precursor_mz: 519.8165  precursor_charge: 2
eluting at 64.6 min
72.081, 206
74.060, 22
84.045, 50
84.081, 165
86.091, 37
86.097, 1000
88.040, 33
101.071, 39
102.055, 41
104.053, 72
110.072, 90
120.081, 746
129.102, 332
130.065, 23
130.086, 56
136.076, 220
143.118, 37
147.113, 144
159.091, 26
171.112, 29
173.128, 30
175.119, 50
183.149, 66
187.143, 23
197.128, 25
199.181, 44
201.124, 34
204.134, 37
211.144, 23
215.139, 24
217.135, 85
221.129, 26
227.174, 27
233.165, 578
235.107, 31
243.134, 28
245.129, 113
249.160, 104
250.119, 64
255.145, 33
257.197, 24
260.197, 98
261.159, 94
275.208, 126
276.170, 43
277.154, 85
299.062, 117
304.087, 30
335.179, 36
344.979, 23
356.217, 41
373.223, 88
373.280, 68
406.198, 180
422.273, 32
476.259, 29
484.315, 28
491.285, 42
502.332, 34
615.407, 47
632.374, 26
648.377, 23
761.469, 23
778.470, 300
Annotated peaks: 147.113 = y1, 260.197 = y2, 373.280 = y3, 615.407 = y5, 778.470 = y6, 261.159 = b2, 129.102 = y1-H2O, 130.086 = y1-NH3, 484.315 = y4-H2O, 233.165 = a2, 199.181 = internal IL-CO, 215.139 = internal IE-CO, 227.174 = internal IL, 243.134 = internal IE, 249.160 = internal IY-CO, 277.154 = internal IY, 356.217 = internal IEI, 406.198 = internal YIE, 84.045 = imm(E-H2O), 84.081 = imm(K-NH3), 86.097 = imm(L/I), 102.055 = imm(E), 120.081 = imm(F), 136.076 = imm(Y)
Proposed sequence: FIYIEILK
Reliability: secure
Formula: C53H83N9O12
Matched intensity: 70%
Cleavages seen: 5 of 7
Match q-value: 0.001
Measured neutral mass: 1037.618 Da

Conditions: Species of origin: Maribacter sp. MAR_2009_72. Sample conditions: strain: MAR_2009_72 (DSM 29384); material: cells; medium: HaHa_100V with 0.3 g/L casamino acids; treatment: galactose; dose: 2 g/L; time: harvest at OD600 0.25. Protease for the digest: trypsin. Fragment spectra were generated by HCD and measured on Q Exactive HF.